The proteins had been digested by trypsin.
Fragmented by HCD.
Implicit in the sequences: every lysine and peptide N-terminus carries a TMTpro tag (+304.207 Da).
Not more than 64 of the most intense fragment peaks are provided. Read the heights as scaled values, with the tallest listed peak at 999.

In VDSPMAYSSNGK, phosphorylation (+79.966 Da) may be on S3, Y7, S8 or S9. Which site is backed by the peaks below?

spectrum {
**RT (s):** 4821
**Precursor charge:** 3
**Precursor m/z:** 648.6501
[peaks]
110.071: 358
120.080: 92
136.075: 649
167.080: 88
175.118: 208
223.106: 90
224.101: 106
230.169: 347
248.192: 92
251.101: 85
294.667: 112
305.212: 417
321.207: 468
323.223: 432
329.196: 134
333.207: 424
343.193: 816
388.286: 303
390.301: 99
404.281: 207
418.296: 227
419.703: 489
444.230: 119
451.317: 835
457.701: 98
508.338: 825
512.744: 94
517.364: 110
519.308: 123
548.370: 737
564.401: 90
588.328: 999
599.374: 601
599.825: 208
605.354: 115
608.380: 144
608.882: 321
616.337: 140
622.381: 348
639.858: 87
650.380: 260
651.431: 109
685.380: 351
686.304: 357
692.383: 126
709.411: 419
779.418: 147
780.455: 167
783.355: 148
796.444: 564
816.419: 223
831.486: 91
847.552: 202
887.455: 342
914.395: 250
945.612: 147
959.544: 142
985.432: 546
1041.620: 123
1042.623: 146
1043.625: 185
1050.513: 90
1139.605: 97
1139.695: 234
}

b3 at 686.304, b5 at 914.395 and b6 at 985.432: consistent with S3, not with Y7. b3 at 686.304, y5 at 796.444 and b6 at 985.432 can be explained by S3 but not by S8. Judged by y4 at 709.411, y5 at 796.444 and b6 at 985.432, the fit is to S3 and not to S9. Site assignment: S3 (VDS[Phospho]PMAYSSNGK).

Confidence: 99%
Fragment ions:
451.317	y1
508.338	y2
622.381	y3
709.411	y4
796.444	y5
404.281	b1
519.308	b2
686.304	b3
783.355	b4
914.395	b5
985.432	b6
605.354	y3-NH3
692.383	y4-NH3
779.418	y5-NH3
588.328	b3-H3PO4
685.380	b4-H3PO4
816.419	b5-H3PO4
887.455	b6-H3PO4
1050.513	b7-H3PO4
223.106	internal YS-CO
251.101	internal YS
136.075	Imm-Y
305.212	intact tag